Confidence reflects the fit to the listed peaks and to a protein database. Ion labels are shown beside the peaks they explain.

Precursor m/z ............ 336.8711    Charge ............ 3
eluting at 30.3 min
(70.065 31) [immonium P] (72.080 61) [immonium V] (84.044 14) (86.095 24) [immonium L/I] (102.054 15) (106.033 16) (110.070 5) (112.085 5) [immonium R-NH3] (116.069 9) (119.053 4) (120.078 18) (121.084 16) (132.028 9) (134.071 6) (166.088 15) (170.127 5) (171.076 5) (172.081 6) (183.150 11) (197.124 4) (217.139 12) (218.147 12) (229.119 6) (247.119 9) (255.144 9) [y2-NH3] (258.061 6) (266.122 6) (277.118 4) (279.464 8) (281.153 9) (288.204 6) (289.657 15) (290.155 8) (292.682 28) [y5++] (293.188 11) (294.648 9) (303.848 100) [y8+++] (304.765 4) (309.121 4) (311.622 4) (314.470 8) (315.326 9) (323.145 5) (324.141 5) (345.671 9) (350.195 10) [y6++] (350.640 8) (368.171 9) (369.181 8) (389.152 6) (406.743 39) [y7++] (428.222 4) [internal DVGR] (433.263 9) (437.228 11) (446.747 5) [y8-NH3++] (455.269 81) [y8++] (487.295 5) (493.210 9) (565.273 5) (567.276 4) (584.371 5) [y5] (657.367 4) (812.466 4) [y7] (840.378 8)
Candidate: VPIDVGRPR, probability 0.95
Mods: none
Formula: C44H77N15O12
Matched intensity: 50%
Source protein: Transcriptional regulator (HFX_2853, I3R8G3)
Position in protein: 239-247

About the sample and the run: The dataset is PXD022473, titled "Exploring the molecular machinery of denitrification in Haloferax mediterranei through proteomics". The specimen is from Haloferax mediterranei ATCC 33500. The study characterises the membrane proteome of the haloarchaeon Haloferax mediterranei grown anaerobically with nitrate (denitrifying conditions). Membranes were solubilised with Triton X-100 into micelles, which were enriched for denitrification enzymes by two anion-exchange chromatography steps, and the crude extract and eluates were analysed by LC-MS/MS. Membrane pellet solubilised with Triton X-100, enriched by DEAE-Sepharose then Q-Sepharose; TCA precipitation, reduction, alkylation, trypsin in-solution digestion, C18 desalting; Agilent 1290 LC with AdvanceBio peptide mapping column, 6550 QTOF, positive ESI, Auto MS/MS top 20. The sample: strain: R-4 (ATCC 33500); material: membrane fraction (detergent micelles); genotype: wild type; treatment: anaerobic with 50 mM nitrate (denitrifying); time: 6 days anaerobic incubation; medium: 20% salt water with 0.5% yeast extract; extract: Triton X-100 solubilised membrane proteins; method: reversed-phase peptide LC, positive ESI QTOF, Auto MS/MS. The digesting enzyme was trypsin. Fragmentation mode: CID.